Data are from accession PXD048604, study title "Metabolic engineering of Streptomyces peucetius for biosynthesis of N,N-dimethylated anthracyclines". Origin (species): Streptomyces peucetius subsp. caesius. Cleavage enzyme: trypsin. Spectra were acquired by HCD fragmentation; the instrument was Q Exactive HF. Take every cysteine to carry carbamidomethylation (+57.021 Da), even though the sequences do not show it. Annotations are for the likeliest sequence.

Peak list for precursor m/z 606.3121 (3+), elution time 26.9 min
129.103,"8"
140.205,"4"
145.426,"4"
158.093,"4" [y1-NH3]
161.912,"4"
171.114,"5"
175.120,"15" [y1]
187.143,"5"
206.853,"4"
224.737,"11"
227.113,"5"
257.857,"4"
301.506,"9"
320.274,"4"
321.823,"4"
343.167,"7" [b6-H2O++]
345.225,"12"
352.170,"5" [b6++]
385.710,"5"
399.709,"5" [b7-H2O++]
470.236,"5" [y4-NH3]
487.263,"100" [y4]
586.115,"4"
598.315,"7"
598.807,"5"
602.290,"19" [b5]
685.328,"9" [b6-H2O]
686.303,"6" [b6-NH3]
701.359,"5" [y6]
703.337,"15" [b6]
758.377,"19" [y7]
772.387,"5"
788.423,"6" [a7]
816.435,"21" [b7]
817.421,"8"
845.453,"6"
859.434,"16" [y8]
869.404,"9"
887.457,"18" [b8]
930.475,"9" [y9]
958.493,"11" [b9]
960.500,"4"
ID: TRSQETLAATGVDPNTR [confident]
Mods: none | Monoisotopic mass: 1815.9075 Da | Precursor error: +3.8 ppm | Intensity explained: 69% | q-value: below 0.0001 | Protein's organism: Streptomyces peucetius